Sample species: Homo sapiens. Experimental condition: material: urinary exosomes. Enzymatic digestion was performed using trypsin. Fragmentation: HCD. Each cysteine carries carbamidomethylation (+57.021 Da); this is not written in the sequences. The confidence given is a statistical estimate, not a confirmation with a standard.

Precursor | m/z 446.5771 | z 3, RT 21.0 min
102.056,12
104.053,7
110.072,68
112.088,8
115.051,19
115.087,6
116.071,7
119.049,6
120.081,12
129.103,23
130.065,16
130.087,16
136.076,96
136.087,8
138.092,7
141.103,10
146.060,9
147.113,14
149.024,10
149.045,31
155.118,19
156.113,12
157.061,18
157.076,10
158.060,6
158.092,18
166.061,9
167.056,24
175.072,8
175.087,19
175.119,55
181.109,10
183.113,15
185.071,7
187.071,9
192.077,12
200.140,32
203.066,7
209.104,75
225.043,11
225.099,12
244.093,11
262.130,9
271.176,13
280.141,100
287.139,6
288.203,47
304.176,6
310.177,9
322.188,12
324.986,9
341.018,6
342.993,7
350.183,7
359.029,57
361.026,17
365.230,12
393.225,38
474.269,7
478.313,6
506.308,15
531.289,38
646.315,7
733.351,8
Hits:
  AHAILVSDGGELR (confident)
PTMs: none; Elemental formula: C57H96N18O19; Intensity explained: 50%; Backbone bonds with an ion: 10 of 12
Fragment annotation: y1 at 175.119 | y2 at 288.203 | y4 at 474.269 | y5 at 531.289 | y6 at 646.315 | y7 at 733.351 | b2 at 209.104 | b3 at 280.141 | b4 at 393.225 | b5 at 506.308 | y1-NH3 at 158.092 | y2-NH3 at 271.176 | b3-H2O at 262.130 | a2 at 181.109 | a4 at 365.230 | a5 at 478.313 | int(GG) at 115.051 | int(SD-CO) at 175.072 | int(GE) at 187.071 | int(SD) at 203.066 | int(GGE) at 244.093 | int(HAI) at 322.188 | Imm-E at 102.056 | Imm-H at 110.072 | Imm-R-NH3 at 112.088